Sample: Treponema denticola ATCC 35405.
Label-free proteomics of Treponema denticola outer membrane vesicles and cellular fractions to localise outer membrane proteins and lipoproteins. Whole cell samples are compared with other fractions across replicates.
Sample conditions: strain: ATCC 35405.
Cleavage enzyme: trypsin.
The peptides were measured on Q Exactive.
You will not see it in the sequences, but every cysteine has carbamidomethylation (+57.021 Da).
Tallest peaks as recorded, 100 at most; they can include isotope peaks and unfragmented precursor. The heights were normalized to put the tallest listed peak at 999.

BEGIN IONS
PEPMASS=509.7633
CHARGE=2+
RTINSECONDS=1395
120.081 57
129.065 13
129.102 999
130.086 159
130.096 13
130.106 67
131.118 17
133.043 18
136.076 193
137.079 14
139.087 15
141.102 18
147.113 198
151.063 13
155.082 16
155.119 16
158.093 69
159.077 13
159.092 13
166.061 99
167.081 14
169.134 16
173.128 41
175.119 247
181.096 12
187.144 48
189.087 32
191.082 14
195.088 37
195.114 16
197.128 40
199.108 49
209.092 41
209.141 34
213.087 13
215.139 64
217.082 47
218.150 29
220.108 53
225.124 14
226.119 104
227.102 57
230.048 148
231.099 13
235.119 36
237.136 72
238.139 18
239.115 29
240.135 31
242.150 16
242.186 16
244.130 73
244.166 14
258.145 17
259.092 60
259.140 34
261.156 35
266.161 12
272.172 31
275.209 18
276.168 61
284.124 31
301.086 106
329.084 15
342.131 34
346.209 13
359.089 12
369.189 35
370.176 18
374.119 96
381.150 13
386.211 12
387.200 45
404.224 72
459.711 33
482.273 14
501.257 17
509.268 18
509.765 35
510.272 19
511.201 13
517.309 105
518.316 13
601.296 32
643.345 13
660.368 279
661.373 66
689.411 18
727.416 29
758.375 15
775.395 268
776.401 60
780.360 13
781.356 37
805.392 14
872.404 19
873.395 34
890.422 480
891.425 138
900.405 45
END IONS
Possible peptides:
1) KDDE[Methyl]LQTR (confidence 0.90)
Chemical formula: C41H71N13O17 | Monoisotopic mass: 1017.5091 Da | Cleavages seen: 7 of 7 | Protein match: Large ribosomal subunit protein uL6 (rplF, Q73PL7) | Location: 56-63 | Residues the ladder does not order: none
Ions assigned:
y1	175.119
y2	276.168
y3	404.224
y4	517.309
y5	660.368
y6	775.395
y7	890.422
b2	244.130
y1-NH3	158.093
y2-NH3	259.140
y3-H2O	386.211
y3-NH3	387.200
y5-NH3	643.345
y6-NH3	758.375
y7-H2O	872.404
y7-NH3	873.395
b2-H2O	226.119
b2-NH3	227.102
b3-NH3	342.131
p^2+	509.765
internal DDE[Methyl]	374.119
y4 isotope	518.316
y5 isotope	661.373
y6 isotope	776.401
y7 isotope	891.425